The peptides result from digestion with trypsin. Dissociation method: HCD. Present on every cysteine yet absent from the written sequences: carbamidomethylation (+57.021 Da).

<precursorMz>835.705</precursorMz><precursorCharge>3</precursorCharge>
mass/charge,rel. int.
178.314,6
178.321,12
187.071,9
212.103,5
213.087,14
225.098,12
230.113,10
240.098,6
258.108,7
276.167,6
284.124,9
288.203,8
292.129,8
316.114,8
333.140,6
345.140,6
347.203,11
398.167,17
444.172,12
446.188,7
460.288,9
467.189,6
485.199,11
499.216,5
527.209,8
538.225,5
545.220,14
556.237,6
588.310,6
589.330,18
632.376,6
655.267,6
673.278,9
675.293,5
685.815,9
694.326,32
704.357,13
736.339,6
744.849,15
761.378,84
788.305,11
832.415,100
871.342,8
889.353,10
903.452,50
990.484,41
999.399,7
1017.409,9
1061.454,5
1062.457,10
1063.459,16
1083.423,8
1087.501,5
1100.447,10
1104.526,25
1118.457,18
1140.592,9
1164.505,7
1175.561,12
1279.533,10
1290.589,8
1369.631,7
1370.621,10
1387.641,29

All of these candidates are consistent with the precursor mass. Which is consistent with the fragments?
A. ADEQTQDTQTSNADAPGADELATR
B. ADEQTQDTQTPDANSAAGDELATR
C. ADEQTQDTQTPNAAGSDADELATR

B, ADEQTQDTQTPDANSAAGDELATR. b and y ions matched: 18 for A, 24 for B and 18 for C.

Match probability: 0.99
Annotation: {"y2": 276.167, "y3": 347.203, "y4": 460.288, "y5": 589.330, "y6": 704.357, "y7": 761.378, "y8": 832.415, "y9": 903.452, "y10": 990.484, "y11": 1104.526, "y12": 1175.561, "y13": 1290.589, "y14": 1387.641, "y14++": 694.326, "y15++": 744.849, "b2": 187.071, "b3": 316.114, "b4": 444.172, "b5": 545.220, "b6": 673.278, "b7": 788.305, "b8": 889.353, "b9": 1017.409, "b10": 1118.457, "y11-NH3": 1087.501, "y14-H2O": 1369.631, "y14-NH3": 1370.621, "y14-NH3++": 685.815, "y15-NH3++": 736.339, "b5-H2O": 527.209, "b6-H2O": 655.267, "b8-H2O": 871.342, "b9-H2O": 999.399, "b10-H2O": 1100.447, "int QT-H2O": 212.103, "int PD": 213.087, "int QT": 230.113, "int EQ-H2O": 240.098, "int EQ": 258.108, "int PDA": 284.124, "int TQD": 345.140, "int PDAN": 398.167, "int TQDT": 446.188, "int PDANS": 485.199, "int PDANSA": 556.237}